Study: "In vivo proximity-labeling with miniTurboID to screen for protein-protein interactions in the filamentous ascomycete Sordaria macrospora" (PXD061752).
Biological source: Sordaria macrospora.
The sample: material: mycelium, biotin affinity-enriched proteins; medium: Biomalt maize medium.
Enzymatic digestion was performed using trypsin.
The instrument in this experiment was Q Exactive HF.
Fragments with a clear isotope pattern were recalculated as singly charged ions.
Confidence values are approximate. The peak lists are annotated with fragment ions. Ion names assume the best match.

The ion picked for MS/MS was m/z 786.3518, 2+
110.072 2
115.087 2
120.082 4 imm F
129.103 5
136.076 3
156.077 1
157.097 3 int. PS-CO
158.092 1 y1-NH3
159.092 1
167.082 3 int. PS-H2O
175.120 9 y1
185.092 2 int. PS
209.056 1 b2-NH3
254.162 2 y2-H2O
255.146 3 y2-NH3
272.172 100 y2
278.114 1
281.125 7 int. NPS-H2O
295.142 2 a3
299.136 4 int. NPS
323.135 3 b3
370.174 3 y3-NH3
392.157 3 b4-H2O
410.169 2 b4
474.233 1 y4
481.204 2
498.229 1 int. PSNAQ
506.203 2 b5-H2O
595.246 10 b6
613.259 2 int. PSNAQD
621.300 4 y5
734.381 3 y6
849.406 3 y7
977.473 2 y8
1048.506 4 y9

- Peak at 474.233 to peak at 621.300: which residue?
  The interval measures 147.067 and matches phenylalanine (F), residue mass 147.068.

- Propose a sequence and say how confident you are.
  {"(-17.03)-QNPSNAQDLFSDPR": "probable"}

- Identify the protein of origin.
  STI1 domain-containing protein (SMACR_01394, A0A8S8ZUE7), residues 168 to 181.